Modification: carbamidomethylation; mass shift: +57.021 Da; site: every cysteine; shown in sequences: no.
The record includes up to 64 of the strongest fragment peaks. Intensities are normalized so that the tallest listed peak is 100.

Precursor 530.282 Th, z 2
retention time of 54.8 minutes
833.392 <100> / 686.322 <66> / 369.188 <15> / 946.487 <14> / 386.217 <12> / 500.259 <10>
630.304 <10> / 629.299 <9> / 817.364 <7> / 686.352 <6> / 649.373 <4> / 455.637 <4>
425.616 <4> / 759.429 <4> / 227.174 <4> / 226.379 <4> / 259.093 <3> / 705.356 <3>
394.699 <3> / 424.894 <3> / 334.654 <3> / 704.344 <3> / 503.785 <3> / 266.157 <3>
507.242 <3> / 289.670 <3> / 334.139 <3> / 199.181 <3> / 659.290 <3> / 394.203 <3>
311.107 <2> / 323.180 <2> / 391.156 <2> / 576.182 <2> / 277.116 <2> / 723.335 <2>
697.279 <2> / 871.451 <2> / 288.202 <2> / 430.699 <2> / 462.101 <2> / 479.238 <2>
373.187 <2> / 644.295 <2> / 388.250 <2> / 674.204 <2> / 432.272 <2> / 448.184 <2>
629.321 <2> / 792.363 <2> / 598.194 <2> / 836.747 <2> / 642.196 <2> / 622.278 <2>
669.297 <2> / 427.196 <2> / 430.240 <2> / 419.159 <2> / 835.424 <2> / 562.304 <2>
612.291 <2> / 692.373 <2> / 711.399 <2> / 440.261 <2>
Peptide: LLFGENPNR
Est. probability: 99%
Molecular formula: C47H74N14O14
Protein: V-type proton ATPase subunit E (vma4, O13687)
Position in protein: 215-223
Protein's organism: Schizosaccharomyces pombe
Observed mass: 1058.549 Da
Residues the ladder does not order: P7-R9
Fragment matches:
199.181,a2
227.174,b2
334.139,int. FGE
334.654,y6-H2O++
369.188,y3-NH3
386.217,y3
448.184,int. FGEN
500.259,y4
629.299,y5
669.297,y6-NH3
686.322,y6
833.392,y7
946.487,y8

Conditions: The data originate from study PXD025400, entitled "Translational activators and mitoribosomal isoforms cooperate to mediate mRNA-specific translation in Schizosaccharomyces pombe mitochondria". The origin of the sample is Schizosaccharomyces pombe 927. Recorded for this sample: material: mitochondria; extract: anti-cMyc immunoprecipitate. Digestion of the proteins employed trypsin. Which instrument? timsTOF Pro.